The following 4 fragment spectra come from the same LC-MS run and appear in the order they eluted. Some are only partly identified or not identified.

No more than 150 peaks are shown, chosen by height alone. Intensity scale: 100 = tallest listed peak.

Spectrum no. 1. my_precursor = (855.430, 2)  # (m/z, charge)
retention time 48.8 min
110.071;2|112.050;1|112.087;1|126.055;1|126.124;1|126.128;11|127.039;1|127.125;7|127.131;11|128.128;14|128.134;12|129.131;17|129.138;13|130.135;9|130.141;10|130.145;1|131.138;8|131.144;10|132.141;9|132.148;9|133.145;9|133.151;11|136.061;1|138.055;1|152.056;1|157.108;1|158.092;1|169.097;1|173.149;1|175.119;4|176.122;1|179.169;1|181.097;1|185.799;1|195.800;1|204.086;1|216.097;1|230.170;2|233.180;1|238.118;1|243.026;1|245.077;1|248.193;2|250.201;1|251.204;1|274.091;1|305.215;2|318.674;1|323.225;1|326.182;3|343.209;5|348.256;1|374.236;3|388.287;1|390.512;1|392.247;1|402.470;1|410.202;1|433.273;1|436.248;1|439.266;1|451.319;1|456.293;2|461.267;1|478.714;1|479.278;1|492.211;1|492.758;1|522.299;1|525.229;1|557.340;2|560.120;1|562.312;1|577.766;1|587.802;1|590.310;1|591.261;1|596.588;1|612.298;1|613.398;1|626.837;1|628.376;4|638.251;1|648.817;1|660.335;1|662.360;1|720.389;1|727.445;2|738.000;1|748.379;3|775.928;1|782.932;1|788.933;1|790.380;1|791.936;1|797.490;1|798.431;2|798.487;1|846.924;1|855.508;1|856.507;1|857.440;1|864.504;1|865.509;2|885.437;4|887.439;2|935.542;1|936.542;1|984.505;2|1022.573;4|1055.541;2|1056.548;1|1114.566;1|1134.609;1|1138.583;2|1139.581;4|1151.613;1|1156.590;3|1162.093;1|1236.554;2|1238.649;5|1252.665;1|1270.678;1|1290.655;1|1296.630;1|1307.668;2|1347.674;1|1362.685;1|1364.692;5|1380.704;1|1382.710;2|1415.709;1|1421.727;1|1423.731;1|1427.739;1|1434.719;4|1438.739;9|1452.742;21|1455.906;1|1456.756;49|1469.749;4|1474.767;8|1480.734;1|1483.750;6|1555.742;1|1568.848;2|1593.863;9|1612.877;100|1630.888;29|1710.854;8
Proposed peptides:
1. (tmtpro)-S(ph)SESAHVATLPAR (0.99)
Cleavages seen: 11 of 12
Interpreted peaks:
| m/z | ion |
|---|---|
| 110.071 | immonium H |
| 112.087 | immonium R-NH3 |
| 126.124 | tag reporter |
| 126.128 | tag reporter |
| 127.125 | tag reporter |
| 127.131 | tag reporter |
| 128.128 | tag reporter |
| 128.134 | tag reporter |
| 129.131 | tag reporter |
| 129.138 | tag reporter |
| 130.135 | tag reporter |
| 130.141 | tag reporter |
| 130.145 | tag reporter |
| 131.138 | tag reporter |
| 131.144 | tag reporter |
| 132.141 | tag reporter |
| 132.148 | tag reporter |
| 133.145 | tag reporter |
| 133.151 | tag reporter |
| 157.108 | y1-H2O |
| 158.092 | y1-NH3 |
| 175.119 | y1 |
| 176.122 | y1 isotope |
| 305.215 | intact tag |
| 326.182 | y3-NH3 |
| 343.209 | y3 |
| 439.266 | y4-NH3 |
| 456.293 | y4 |
| 461.267 | b2-H3PO4 |
| 492.211 | b6++ |
| 492.758 | b7-H3PO4++ |
| 557.340 | y5 |
| 590.310 | b3-H3PO4 |
| 628.376 | y6 |
| 727.445 | y7 |
| 748.379 | b5-H3PO4 |
| 846.924 | parent-NH3++ |
| 864.504 | y8 |
| 885.437 | b6-H3PO4 |
| 935.542 | y9 |
| 984.505 | b7-H3PO4 |
| 1022.573 | y10 |
| 1055.541 | b8-H3PO4 |
| 1056.548 | b8-H3PO4 isotope |
| 1151.613 | y11 |
| 1156.590 | b9-H3PO4 |
| 1236.554 | b9-H2O |
| 1238.649 | y12 |

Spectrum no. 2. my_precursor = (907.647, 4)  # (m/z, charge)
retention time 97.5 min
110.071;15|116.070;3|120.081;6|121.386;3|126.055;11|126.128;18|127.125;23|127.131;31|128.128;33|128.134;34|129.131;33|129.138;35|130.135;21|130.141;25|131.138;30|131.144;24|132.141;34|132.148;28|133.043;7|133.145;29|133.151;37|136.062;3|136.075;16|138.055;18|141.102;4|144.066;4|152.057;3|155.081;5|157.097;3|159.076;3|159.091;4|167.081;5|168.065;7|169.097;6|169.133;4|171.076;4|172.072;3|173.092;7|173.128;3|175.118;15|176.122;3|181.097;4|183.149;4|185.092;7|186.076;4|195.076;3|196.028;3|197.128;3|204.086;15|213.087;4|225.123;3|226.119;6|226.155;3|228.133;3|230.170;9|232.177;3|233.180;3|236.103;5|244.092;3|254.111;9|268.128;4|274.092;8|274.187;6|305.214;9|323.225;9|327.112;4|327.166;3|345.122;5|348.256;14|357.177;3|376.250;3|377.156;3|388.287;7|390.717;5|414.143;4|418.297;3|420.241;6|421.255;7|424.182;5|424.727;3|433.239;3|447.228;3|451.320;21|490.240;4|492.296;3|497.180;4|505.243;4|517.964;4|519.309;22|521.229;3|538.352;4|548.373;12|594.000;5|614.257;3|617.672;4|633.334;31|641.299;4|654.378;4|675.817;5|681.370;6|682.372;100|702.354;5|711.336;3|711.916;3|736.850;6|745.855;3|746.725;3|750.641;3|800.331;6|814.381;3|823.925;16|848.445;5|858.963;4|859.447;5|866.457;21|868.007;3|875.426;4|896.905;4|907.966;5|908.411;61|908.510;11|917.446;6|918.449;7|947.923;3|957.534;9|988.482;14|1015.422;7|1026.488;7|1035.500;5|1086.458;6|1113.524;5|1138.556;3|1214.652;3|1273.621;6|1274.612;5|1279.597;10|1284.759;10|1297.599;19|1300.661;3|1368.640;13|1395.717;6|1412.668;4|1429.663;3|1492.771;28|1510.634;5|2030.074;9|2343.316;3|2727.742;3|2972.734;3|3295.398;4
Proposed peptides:
1. (tmtpro)-DVYPSC(cam)STTAAS(ph)TVGNSSSPSTASQS(ph)PDFVR (0.20)
2. (tmtpro)-DVYPSC(cam)STTAASTVGNSSS(ph)PSTASQS(ph)PDFVR (0.20)
3. (tmtpro)-DVYPSC(cam)STT(ph)AASTVGNSSSPSTASQS(ph)PDFVR (0.15)
4. (tmtpro)-DVYPSC(cam)ST(ph)TAASTVGNSSSPSTASQS(ph)PDFVR (0.15)
Interpreted peaks for the first candidate:
| m/z | ion |
|---|---|
| 120.081 | immonium F |
| 126.128 | tag reporter |
| 127.125 | tag reporter |
| 127.131 | tag reporter |
| 128.128 | tag reporter |
| 128.134 | tag reporter |
| 129.131 | tag reporter |
| 129.138 | tag reporter |
| 130.135 | tag reporter |
| 130.141 | tag reporter |
| 131.138 | tag reporter |
| 131.144 | tag reporter |
| 132.141 | tag reporter |
| 132.148 | tag reporter |
| 133.043 | immonium C(cam) |
| 133.145 | tag reporter |
| 133.151 | tag reporter |
| 136.075 | immonium Y |
| 155.081 | int. TA-H2O |
| 157.097 | int. VG |
| 159.076 | int. AS |
| 167.081 | int. PS-H2O |
| 172.072 | int. GN |
| 173.092 | int. TA |
| 175.118 | y1 |
| 176.122 | y1 isotope |
| 185.092 | int. PS |
| 213.087 | int. PD |
| 274.187 | y2 |
| 305.214 | intact tag |
| 327.112 | int. PSC(cam)-H2O |
| 345.122 | int. PSC(cam) |
| 357.177 | int. PSTA |
| 420.241 | b1 |
| 421.255 | y3 |
| 519.309 | b2 |
| 633.334 | y5 |
| 654.378 | a3 |
| 682.372 | b3 |
| 702.354 | y6-H3PO4 |
| 800.331 | y6 |
| 848.445 | b5-H2O |
| 866.457 | b5 |
| 917.446 | y8-H3PO4 |
| 918.449 | y8-H3PO4 isotope |
| 988.482 | y9-H3PO4 |
| 1015.422 | y8 |
| 1026.488 | b6 |
| 1086.458 | y9 |
| 1113.524 | b7 |
| 1273.621 | y12-H3PO4 |
| 1297.599 | b9-H2O |
| 1368.640 | b10-H2O |

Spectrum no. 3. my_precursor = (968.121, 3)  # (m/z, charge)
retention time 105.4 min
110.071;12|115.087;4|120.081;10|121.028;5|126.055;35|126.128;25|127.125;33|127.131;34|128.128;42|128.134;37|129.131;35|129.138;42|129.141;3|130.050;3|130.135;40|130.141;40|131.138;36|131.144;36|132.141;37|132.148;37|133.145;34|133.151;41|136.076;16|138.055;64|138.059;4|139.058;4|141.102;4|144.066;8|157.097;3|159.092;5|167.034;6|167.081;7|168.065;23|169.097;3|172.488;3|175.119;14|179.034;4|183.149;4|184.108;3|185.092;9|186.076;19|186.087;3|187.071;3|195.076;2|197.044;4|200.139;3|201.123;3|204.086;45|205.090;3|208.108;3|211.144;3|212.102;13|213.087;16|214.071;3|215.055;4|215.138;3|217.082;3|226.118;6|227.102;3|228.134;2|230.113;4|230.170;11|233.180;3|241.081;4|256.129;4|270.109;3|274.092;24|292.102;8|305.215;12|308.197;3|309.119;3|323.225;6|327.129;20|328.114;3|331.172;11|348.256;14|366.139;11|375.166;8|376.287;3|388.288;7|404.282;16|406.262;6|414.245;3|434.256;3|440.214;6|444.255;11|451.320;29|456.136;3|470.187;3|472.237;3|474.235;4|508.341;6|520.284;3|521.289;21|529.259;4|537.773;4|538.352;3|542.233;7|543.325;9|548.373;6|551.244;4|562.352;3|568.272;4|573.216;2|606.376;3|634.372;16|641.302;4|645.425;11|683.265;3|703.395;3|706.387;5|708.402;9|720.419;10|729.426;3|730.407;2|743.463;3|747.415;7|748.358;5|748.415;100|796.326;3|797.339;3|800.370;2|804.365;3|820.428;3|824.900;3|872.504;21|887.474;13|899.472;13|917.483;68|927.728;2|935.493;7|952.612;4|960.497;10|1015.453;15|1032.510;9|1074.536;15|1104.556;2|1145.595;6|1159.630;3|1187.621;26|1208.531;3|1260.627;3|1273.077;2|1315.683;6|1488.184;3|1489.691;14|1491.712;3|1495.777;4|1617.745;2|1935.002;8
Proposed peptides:
1. (tmtpro)-TDLNPDNLQGGDDLDPNYVLSS(ph)R (0.60)
2. (tmtpro)-TDLNPDNLQGGDDLDPNYVLS(ph)SR (0.40)
Interpreted peaks for the first candidate:
| m/z | ion |
|---|---|
| 126.128 | tag reporter |
| 127.125 | tag reporter |
| 127.131 | tag reporter |
| 128.128 | tag reporter |
| 128.134 | tag reporter |
| 129.131 | tag reporter |
| 129.138 | tag reporter |
| 129.141 | tag reporter |
| 130.135 | tag reporter |
| 130.141 | tag reporter |
| 131.138 | tag reporter |
| 131.144 | tag reporter |
| 132.141 | tag reporter |
| 132.148 | tag reporter |
| 133.145 | tag reporter |
| 133.151 | tag reporter |
| 136.076 | immonium Y |
| 175.119 | y1 |
| 305.215 | intact tag |
| 327.129 | int. NPD |
| 331.172 | y3-H3PO4 |
| 375.166 | int. PNY |
| 406.262 | b1 |
| 440.214 | int. DLNP |
| 444.255 | y4-H3PO4 |
| 474.235 | int. PNYV |
| 521.289 | b2 |
| 542.233 | y4 |
| 543.325 | y5-H3PO4 |
| 568.272 | int. PDNLQ |
| 606.376 | a3 |
| 634.372 | b3 |
| 641.302 | y5 |
| 706.387 | y6-H3PO4 |
| 720.419 | a4 |
| 730.407 | b4-H2O |
| 748.415 | b4 |
| 804.365 | y6 |
| 820.428 | y7-H3PO4 |
| 917.483 | y8-H3PO4 |
| 960.497 | b6 |
| 1015.453 | y8 |
| 1032.510 | y9-H3PO4 |
| 1074.536 | b7 |
| 1145.595 | y10-H3PO4 |
| 1159.630 | a8 |
| 1187.621 | b8 |
| 1260.627 | y11-H3PO4 |
| 1315.683 | b9 |
| 1489.691 | y14-H3PO4 |
| 1617.745 | y15-H3PO4 |

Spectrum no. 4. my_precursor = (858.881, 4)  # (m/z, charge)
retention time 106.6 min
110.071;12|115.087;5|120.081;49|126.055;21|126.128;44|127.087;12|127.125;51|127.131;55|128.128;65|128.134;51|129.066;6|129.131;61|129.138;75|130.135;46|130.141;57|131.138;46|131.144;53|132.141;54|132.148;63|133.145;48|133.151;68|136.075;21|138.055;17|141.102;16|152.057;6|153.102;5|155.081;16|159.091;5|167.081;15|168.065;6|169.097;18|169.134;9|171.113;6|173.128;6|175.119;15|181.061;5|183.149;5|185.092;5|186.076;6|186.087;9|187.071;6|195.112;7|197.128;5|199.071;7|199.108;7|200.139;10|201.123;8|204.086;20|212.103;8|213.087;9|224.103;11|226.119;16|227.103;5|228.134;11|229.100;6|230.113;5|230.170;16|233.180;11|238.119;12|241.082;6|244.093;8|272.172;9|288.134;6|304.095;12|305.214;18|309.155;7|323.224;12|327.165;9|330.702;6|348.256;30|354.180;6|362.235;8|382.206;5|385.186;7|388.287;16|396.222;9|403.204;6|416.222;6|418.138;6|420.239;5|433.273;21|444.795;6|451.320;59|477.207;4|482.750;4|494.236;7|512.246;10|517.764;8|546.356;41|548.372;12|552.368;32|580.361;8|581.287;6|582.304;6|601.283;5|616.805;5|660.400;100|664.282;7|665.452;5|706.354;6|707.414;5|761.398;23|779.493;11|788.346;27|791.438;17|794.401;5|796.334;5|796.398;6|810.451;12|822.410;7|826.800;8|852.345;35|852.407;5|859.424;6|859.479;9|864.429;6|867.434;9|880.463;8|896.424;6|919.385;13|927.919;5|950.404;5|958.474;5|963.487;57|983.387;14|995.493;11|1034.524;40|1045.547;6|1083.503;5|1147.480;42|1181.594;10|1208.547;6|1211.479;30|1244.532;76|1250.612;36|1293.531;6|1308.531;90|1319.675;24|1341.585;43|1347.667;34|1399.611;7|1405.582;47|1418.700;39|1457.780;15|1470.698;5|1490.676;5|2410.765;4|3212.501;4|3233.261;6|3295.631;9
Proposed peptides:
1. (tmtpro)-GAINMGDAFS(ph)PAPAGTQGPPPMMGMNM(ox)NNR (0.95)
Cleavages seen: 16 of 29
Interpreted peaks:
| m/z | ion |
|---|---|
| 120.081 | immonium F |
| 126.128 | tag reporter |
| 127.087 | int. GP-CO |
| 127.125 | tag reporter |
| 127.131 | tag reporter |
| 128.128 | tag reporter |
| 128.134 | tag reporter |
| 129.066 | int. AG |
| 129.131 | tag reporter |
| 129.138 | tag reporter |
| 130.135 | tag reporter |
| 130.141 | tag reporter |
| 131.138 | tag reporter |
| 131.144 | tag reporter |
| 132.141 | tag reporter |
| 132.148 | tag reporter |
| 133.145 | tag reporter |
| 133.151 | tag reporter |
| 141.102 | int. PA-CO |
| 155.081 | int. GP |
| 169.097 | int. PA |
| 175.119 | y1 |
| 186.087 | int. QG |
| 187.071 | int. DA |
| 195.112 | int. PP |
| 200.139 | int. IN-CO |
| 212.103 | int. TQ-H2O |
| 226.119 | int. PAG |
| 228.134 | int. IN |
| 229.100 | int. PM |
| 230.113 | int. TQ |
| 244.093 | int. GDA |
| 304.095 | int. MGD |
| 305.214 | intact tag |
| 327.165 | int. PAGT |
| 362.235 | b1 |
| 403.204 | y3 |
| 418.138 | int. NMGD |
| 433.273 | b2 |
| 512.246 | int. PAGTQG |
| 546.356 | b3 |
| 660.400 | b4 |
| 664.282 | y5 |
| 788.346 | y7-CH4SO |
| 791.438 | b5 |
| 852.345 | y7 |
| 919.385 | y8-CH4SO |
| 950.404 | y18-NH3++ |
| 963.487 | b7 |
| 983.387 | y8 |
| 1034.524 | b8 |
| 1147.480 | y10-CH4SO |
| 1181.594 | b9 |
| 1211.479 | y10 |
| 1244.532 | y11-CH4SO |
| 1250.612 | b10-H3PO4 |
| 1308.531 | y11 |
| 1341.585 | y12-CH4SO |
| 1347.667 | b11-H3PO4 |
| 1405.582 | y12 |
| 1418.700 | b12-H3PO4 |

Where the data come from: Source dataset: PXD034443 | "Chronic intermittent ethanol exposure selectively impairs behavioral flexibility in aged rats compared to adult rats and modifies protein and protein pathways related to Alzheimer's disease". Organism: Rattus norvegicus. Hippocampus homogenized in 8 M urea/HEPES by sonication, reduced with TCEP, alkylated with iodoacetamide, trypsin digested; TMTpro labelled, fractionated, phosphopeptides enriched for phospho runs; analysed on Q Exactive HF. The sample: material: hippocampus; time: aged (70 weeks old at start); extract: phosphopeptide enrichment; tmt mix: ethanol gavage and water gavage rats; fraction: 4. Proteins were cut into peptides with trypsin. Spectra were acquired on Q Exactive HF.